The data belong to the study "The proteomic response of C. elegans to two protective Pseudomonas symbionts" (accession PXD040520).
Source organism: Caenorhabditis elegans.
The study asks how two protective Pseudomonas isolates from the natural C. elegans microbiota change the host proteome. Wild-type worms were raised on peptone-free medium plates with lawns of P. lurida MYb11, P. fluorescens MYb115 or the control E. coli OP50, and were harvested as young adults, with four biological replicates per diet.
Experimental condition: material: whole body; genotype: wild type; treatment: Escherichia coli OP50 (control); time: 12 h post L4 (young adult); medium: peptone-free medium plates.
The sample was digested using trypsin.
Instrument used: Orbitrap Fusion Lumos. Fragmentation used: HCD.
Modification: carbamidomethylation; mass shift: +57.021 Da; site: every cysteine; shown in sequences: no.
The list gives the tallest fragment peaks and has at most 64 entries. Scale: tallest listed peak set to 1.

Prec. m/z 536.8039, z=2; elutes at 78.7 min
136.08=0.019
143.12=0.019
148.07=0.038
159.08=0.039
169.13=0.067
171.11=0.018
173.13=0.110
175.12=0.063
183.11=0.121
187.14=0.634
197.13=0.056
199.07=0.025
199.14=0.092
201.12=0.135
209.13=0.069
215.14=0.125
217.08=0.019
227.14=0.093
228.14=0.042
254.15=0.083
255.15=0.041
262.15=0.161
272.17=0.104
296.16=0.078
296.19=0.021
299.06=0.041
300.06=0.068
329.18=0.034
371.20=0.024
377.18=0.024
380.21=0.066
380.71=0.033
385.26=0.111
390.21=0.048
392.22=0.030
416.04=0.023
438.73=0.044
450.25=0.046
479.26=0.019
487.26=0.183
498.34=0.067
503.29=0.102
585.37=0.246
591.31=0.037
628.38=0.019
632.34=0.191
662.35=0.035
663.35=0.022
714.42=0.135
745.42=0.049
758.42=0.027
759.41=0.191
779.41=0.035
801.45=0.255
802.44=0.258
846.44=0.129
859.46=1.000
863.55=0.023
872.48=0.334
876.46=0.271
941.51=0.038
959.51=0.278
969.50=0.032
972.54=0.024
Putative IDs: {"LSASESILPR": "99%"}
Elemental formula: C46H81N13O16
Theoretical neutral mass: 1071.5924 Da
Intensity explained: 28%
Bond coverage: 8 of 9
Species: Caenorhabditis elegans
Order not shown by the fragments: A3-S4
Peaks accounted for: 175.12 (y1 +R), 272.17 (y2 +P), 385.26 (y3 +L), 498.34 (y4 +I), 585.37 (y5 +S), 714.42 (y6 +E), 872.48 (y8 +AS), 959.51 (y9 +S), 201.12 (b2 +LS), 255.15 (y2-NH3), 392.22 (y7-H2O^2), 941.51 (y9-H2O), 183.11 (b2-H2O), 254.15 (b3-H2O), 173.13 (a2)